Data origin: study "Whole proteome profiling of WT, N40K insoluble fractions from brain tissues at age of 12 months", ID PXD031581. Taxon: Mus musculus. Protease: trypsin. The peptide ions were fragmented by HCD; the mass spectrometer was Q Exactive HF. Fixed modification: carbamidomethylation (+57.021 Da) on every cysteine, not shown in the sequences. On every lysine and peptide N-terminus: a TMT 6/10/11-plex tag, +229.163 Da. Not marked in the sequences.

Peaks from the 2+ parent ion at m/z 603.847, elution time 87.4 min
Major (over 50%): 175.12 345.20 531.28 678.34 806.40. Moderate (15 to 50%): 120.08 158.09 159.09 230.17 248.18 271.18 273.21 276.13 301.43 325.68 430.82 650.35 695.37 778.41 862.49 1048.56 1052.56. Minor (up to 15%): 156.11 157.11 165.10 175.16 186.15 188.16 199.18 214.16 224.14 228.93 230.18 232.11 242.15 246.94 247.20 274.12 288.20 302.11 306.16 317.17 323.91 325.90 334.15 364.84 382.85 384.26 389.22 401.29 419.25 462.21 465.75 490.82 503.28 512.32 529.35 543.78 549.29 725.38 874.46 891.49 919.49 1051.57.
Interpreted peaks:
imm F 120.08
y1-H2O 157.11
y1-NH3 158.09
imm W 159.09
y1 175.12
int(QL-CO) 214.16
tag ion 230.17
int(QL) 242.15
y2-NH3 271.18
int(FQ) 276.13
y2 288.20
int(WF-CO) 306.16
int(WF) 334.15
b1 345.20
y3-NH3 384.26
int(FQL) 389.22
y3 401.29
int(WFQ) 462.21
a2 503.28
y4-NH3 512.32
y4 529.35
b2 531.28
a3 650.35
b3 678.34
a4 778.41
b4 806.40
y6 862.49
a5 891.49
b5 919.49
Suggested sequence: DWFQLLR (99%)
PTMs: only the fixed ones
Theoretical neutral mass: 1205.6760 Da
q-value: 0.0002
Protein: Testican-2 (Spock2, Q9ER58)
Protein positions: 213-219
Organism: Mus musculus
Observed mass: 1205.679 Da
Order not shown by the fragments: none